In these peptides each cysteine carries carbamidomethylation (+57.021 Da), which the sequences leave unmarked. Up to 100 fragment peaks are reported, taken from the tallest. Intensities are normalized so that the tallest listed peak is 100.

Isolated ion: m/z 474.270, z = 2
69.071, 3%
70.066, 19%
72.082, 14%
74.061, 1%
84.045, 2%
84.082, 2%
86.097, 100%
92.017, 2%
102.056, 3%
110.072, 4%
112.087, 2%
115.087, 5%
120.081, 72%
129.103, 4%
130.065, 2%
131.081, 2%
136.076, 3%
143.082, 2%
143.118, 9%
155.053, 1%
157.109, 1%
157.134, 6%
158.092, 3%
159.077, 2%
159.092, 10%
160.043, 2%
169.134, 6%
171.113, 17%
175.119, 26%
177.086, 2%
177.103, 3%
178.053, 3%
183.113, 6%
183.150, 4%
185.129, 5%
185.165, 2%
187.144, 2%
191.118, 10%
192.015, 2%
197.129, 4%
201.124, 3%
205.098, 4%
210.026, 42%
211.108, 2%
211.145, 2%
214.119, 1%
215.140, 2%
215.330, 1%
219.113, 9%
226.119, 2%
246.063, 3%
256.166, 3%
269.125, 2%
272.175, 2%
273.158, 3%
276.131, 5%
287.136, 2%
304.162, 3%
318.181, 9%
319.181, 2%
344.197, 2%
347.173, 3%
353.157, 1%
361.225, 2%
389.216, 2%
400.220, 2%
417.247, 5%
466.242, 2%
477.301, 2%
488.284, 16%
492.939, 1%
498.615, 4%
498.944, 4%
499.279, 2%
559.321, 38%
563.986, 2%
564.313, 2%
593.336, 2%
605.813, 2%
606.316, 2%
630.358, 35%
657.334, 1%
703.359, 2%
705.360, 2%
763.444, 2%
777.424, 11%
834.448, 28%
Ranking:
* IGFAAALER (confidence 0.50)
* LGFAAAIER (confidence 0.50)
The I/L forms fit the peaks equally well.
Peak identities, assuming the first: 175.119 = y1, 304.162 = y2, 417.247 = y3, 488.284 = y4, 559.321 = y5, 630.358 = y6, 777.424 = y7, 834.448 = y8, 171.113 = b2, 318.181 = b3, 389.216 = b4, 157.109 = y1-H2O, 158.092 = y1-NH3, 287.136 = y2-NH3, 400.220 = y3-NH3, 143.118 = a2, 361.225 = a4, 115.087 = int(AA-CO), 143.082 = int(AA), 157.134 = int(AL-CO), 177.103 = int(GF-CO), 185.129 = int(AL), 191.118 = int(FA-CO), 205.098 = int(GF), 214.119 = int(AAA), 219.113 = int(FA), 256.166 = int(AAL), 347.173 = int(GFAA), 84.045 = immonium E-H2O, 86.097 = immonium L/I, 102.056 = immonium E, 112.087 = immonium R-NH3, 120.081 = immonium F

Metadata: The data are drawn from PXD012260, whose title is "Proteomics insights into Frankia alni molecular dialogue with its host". The sample originates from Frankia alni ACN14a. Digested with trypsin. Measurements were performed with Q Exactive as the instrument.